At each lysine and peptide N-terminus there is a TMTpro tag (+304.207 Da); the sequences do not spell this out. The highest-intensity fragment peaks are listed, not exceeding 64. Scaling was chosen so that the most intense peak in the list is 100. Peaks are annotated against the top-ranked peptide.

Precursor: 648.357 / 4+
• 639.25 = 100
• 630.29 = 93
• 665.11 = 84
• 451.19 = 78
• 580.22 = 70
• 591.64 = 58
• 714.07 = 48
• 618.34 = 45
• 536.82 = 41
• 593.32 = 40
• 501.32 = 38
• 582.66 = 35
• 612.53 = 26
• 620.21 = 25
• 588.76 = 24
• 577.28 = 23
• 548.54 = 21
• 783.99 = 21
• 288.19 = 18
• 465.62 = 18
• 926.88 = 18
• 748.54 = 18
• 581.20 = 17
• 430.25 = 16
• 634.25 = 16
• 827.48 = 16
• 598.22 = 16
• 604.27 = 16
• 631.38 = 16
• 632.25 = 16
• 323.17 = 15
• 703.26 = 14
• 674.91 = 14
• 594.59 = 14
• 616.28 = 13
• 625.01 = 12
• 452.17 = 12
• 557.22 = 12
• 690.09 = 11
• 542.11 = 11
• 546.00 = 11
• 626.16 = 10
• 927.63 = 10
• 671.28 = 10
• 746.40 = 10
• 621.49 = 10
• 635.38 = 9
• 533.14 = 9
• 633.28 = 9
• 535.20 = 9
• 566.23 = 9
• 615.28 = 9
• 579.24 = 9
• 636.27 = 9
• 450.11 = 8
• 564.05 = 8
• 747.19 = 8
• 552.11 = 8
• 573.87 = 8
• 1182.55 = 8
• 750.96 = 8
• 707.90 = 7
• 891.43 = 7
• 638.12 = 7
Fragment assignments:
451.19,y1
452.17,y1 13C
501.32,b8 2+
536.82,b9 2+
548.54,y8 2+
580.22,y2
581.20,y2 13C
593.32,b10 2+
674.91,b11 2+
703.26,y10 2+
748.54,b12 2+
750.96,y11-H2O 2+
783.99,b13 2+
827.48,b14 2+
891.43,b15 2+
926.88,b16 2+
Putative peptide: SPISVAAAAIYM(+15.99)ASQASAEK
How sure: 90%
Modified residues: oxidation on M12; Elemental formula: C101[13C]14H190N24[15N]4O36S; Monoisotopic mass: 2589.3969 Da; Intensity explained: 31%; Protein's organism: Mus musculus

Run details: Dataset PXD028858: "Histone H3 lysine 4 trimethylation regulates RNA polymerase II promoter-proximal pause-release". This one is from Mus musculus. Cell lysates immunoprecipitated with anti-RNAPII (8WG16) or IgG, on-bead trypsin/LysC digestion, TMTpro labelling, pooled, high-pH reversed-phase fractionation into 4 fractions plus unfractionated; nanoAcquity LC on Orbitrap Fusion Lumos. The sample: strain: E14 embryonic stem cells, DPY30-mAID; material: cells; extract: immunoprecipitate; mixed conditions: vehicle (DMSO) 0 h and auxin 8 h; anti-RNA polymerase II and IgG control pull-downs. Protease used: trypsin. Fragmentation by CID; spectra measured on Orbitrap Fusion Lumos. Fragment masses are of low resolution, good to about 0.5 m/z.